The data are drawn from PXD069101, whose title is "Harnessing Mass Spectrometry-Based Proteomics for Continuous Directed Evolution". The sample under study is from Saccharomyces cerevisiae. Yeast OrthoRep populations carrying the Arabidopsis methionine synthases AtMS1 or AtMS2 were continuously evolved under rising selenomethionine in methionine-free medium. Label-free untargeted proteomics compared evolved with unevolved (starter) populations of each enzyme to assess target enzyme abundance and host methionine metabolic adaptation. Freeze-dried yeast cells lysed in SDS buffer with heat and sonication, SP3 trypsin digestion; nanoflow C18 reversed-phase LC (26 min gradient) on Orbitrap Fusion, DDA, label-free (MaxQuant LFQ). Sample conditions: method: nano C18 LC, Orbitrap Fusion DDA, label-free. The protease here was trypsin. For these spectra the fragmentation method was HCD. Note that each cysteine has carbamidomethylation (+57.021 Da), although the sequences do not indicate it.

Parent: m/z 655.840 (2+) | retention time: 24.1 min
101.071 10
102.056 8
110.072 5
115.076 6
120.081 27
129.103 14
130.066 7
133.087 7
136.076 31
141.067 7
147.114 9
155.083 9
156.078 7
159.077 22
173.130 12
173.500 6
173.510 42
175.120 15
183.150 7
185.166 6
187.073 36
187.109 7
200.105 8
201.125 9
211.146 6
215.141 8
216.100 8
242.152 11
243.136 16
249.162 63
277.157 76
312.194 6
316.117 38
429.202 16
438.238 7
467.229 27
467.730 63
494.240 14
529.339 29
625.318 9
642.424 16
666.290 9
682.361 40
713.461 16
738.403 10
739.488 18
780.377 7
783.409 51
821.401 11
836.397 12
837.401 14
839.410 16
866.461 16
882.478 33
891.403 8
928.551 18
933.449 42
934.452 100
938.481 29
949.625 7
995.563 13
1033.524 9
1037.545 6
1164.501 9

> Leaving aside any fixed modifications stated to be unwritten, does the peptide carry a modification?
The answer is no.

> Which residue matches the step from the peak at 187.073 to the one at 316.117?
gap=129.044; residue=glutamate (E); residue mass=129.043

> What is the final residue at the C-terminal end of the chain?
K, lysine.

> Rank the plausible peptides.
#1 GEELVTPFGSFK, probability 99%

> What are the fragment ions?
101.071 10 none
102.056 8 immonium E
110.072 5 none
115.076 6 none
120.081 27 immonium F
129.103 14 y(1)-H2O
130.066 7 none
133.087 7 none
136.076 31 none
141.067 7 none
147.114 9 y(1)
155.083 9 none
156.078 7 none
159.077 22 a(2)
173.130 12 none
173.500 6 none
173.510 42 none
175.120 15 none
183.150 7 none
185.166 6 none
187.073 36 b(2)
187.109 7 none
200.105 8 none
201.125 9 none
211.146 6 none
215.141 8 none
216.100 8 none
242.152 11 none
243.136 16 none
249.162 63 none
277.157 76 y(2)-NH3
312.194 6 none
316.117 38 b(3)
429.202 16 b(4)
438.238 7 y(4)
467.229 27 none
467.730 63 none
494.240 14 none
529.339 29 none
625.318 9 none
642.424 16 none
666.290 9 none
682.361 40 y(6)
713.461 16 none
738.403 10 none
739.488 18 none
780.377 7 none
783.409 51 y(7)
821.401 11 none
836.397 12 none
837.401 14 none
839.410 16 none
866.461 16 none
882.478 33 y(8)
891.403 8 none
928.551 18 none
933.449 42 none
934.452 100 none
938.481 29 none
949.625 7 none
995.563 13 y(9)
1033.524 9 none
1037.545 6 none
1164.501 9 none
Looks chimeric with: KPQPDWSVVSQALPTLAK [z=3] - y(5) 529.339, y(6) 642.424, y(7) 713.461, b(7) 839.410, y(9) 928.551, b(8) 938.481, b(9) 1037.545